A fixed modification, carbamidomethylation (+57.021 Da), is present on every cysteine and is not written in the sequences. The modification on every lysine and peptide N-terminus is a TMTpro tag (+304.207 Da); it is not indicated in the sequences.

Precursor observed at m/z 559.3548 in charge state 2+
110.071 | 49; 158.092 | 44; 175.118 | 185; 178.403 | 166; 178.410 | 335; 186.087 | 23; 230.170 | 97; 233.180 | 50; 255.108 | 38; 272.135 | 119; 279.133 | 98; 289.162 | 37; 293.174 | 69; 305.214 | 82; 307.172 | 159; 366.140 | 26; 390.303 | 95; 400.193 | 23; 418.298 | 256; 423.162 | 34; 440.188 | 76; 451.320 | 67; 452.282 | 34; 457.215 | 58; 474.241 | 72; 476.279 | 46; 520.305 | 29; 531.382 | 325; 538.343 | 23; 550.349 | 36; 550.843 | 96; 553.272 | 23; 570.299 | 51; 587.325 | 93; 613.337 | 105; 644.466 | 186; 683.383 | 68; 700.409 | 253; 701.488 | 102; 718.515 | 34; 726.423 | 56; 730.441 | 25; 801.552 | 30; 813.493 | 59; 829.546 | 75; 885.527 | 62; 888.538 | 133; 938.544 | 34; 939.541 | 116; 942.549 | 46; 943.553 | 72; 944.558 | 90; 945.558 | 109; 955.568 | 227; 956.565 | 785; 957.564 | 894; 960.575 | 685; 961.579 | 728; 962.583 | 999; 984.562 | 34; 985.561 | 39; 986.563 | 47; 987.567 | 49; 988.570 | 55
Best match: ILLGQNR (near certain)
Modified residues: only the fixed ones
Precursor mass error: +1.0 ppm
From protein: NEDD4-binding protein 2-like 2 (N4BP2L2, Q92802)
Position in protein: 421-427
Organism: Homo sapiens
Neutral mass: 1116.695 Da
Residues the ladder does not order: none
Matched peaks:
| m/z | ion |
|---|---|
| 175.118 | y1+ |
| 289.162 | y2+ |
| 474.241 | y4+ |
| 587.325 | y5+ |
| 700.409 | y6+ |
| 418.298 | b1+ |
| 531.382 | b2+ |
| 644.466 | b3+ |
| 701.488 | b4+ |
| 829.546 | b5+ |
| 158.092 | y1-NH3+ |
| 272.135 | y2-NH3+ |
| 400.193 | y3-NH3+ |
| 457.215 | y4-NH3+ |
| 570.299 | y5-NH3+ |
| 683.383 | y6-NH3+ |
| 390.303 | a1+ |
| 801.552 | a5+ |
| 550.349 | p-H2O++ |
| 550.843 | p-NH3++ |
| 305.214 | intact tag |

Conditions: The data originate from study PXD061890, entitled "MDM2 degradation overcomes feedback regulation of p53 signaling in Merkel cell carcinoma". The sample analysed here came from Homo sapiens. Digest: trypsin. Mass spectrometer Orbitrap Fusion Lumos, fragmentation HCD.